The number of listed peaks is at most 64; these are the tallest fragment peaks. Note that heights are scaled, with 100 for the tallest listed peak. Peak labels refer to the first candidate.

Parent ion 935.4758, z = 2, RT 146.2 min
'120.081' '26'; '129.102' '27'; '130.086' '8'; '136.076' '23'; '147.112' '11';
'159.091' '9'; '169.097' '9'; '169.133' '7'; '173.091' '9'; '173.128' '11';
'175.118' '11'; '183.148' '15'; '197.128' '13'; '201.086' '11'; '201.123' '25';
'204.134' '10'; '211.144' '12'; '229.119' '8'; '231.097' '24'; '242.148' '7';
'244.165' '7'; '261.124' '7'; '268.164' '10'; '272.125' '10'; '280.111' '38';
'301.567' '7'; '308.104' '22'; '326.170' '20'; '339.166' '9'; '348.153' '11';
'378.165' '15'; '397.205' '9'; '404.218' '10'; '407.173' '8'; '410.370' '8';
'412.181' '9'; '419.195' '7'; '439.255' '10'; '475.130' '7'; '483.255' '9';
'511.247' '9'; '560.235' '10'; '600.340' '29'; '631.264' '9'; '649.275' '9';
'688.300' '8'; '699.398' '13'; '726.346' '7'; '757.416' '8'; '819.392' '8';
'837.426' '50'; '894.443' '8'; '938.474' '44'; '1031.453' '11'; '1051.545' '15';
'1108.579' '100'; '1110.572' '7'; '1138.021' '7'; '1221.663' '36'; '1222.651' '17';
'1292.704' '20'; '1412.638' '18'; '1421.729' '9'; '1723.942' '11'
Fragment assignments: 175.12 is y1 +R | 837.43 is y7 | 938.47 is y8 +T | 1108.58 is y10 +GL | 1221.66 is y11 +L | 1292.70 is y12 +A | 231.10 is b2 +TE | 378.17 is b3 +F | 649.28 is b6 +AEA | 819.39 is b8 +LG | 560.24 is b5-H2O | 242.15 is internal-ALG | 272.13 is internal-AEA | 348.15 is internal-EFA | 120.08 is immonium F
Best hit: TEFAEALGLTPTSMFVR - 0.99
Chemical formula: C84H132N20O26S
Calculated mass: 1868.9342 Da
Mass error: +1.5 ppm
Intensity explained: 39%
Backbone bonds with an ion: 9 of 16
Source protein: NAD(P)H oxidase (H2O2-forming) (DPMN_110068, A0A9D4KBW9)
Precursor neutral mass: 1868.937 Da

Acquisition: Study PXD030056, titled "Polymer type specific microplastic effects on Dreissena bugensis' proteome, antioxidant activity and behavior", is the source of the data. Source species: Dreissena rostriformis bugensis. The sample: material: digestive gland. Protein cleavage by trypsin. Acquisition instrument: Q Exactive HF-X.